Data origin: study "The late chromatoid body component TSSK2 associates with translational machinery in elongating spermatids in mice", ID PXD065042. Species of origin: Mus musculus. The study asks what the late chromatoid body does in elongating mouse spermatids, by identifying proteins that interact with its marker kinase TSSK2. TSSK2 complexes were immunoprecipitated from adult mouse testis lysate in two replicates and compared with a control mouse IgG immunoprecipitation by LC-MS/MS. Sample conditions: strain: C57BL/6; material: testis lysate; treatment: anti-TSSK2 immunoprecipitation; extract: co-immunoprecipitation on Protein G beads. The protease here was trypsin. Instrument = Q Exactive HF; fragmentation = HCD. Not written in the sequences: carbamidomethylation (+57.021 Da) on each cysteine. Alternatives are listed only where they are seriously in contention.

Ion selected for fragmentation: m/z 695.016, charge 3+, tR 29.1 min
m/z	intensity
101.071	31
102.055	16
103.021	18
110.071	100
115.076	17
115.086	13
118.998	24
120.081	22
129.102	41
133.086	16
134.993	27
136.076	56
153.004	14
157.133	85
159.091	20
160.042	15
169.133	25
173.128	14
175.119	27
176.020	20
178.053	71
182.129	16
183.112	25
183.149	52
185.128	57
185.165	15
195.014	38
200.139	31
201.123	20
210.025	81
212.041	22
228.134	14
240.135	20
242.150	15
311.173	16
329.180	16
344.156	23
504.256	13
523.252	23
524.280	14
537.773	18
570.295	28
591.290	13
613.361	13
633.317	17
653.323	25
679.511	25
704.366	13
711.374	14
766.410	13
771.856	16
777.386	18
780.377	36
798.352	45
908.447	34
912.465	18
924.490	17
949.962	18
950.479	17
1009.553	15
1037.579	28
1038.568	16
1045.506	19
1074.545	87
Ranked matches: {"LAGSLVAGLEHYDLQATHST": "70%", "GSHMGTVQPIPCLLSMPTR as its M+1 isotope": "15%", "other": "15%"}
The fragments do not clearly separate these candidates.
Labelled peaks (first sequence): imm Q (101.071); y1-H2O (102.055); imm H (110.071); imm Y (136.076); a2 (157.133); b2 (185.128); internal VAG (228.134); b3 (242.150); b4-H2O (311.173); b4 (329.180); y3 (344.156); b14-H2O 2+ (711.374); y14 2+ (771.856); y18 2+ (949.962)